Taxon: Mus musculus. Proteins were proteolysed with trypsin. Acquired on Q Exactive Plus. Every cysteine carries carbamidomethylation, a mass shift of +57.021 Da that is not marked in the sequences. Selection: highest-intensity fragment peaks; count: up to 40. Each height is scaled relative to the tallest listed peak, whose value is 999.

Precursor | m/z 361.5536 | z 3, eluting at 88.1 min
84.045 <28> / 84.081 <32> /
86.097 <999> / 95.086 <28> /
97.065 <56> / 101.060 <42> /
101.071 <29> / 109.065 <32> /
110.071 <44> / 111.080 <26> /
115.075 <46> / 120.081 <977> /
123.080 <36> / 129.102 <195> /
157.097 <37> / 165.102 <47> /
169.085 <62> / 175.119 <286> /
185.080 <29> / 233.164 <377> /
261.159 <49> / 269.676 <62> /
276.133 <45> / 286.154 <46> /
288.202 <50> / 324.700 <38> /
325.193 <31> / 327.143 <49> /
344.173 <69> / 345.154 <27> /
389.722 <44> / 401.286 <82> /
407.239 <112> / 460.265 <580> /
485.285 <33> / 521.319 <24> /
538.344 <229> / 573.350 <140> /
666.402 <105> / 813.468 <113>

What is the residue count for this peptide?
It has 9 residues.

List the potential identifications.
IGVFQHIIR
Posterior probability: 99%

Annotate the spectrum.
{"imm L/I": 86.097, "imm F": 120.081, "y1": 175.119, "y4": 538.344, "GV-CO internal": 129.102, "y6": 813.468, "y6^2+": 407.239, "y5": 666.402, "y3": 401.286, "y4^2+": 269.676, "y2": 288.202, "y4-NH3^2+": 261.159, "FQ internal": 276.133, "imm H": 110.071, "GV internal": 157.097, "y8^2+": 485.285, "y5-NH3^2+": 325.193, "imm Q": 101.071, "imm Q-NH3": 84.045, "y4-NH3": 521.319}

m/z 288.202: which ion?
The peak at m/z 288.202 is assigned to y2, which represents the last 2 residues (IR), charge 1+.

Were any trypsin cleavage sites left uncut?
Count: 0.